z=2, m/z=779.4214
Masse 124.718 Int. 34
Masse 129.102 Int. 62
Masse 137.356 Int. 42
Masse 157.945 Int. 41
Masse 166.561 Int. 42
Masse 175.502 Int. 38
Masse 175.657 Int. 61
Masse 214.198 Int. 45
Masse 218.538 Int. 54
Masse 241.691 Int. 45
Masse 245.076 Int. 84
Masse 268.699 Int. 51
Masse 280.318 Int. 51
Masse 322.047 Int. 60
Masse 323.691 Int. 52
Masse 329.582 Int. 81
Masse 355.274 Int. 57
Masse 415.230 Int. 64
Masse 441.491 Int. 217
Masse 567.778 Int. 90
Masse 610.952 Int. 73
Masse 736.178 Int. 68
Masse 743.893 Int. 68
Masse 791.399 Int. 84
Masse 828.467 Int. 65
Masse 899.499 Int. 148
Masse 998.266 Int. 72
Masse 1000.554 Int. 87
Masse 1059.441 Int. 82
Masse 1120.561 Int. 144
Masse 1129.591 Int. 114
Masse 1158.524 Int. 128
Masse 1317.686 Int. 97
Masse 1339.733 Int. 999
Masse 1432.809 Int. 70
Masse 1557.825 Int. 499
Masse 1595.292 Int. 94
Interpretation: AFPIETAVSNARPGK
Probability: 0.90
Molecular formula: C69H112N20O21
Bond coverage: 6 of 14
Precursor neutral mass: 1556.828 Da
Order not shown by the fragments: P3-I4, V8-K15
Peak annotations: [(129.102, "y1-18"), (743.893, "y14(2+)"), (828.467, "y8"), (899.499, "y9"), (1000.554, "y10"), (1129.591, "y11"), (1339.733, "y13"), (1557.825, "precursor")]

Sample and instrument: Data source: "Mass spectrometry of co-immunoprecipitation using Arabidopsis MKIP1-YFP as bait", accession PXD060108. The sample under study is from Arabidopsis thaliana. Proteins were proteolysed with trypsin. MS instrument: Q Exactive. Fragment m/z values are singly charged equivalents where a charge could be assigned, and as recorded otherwise.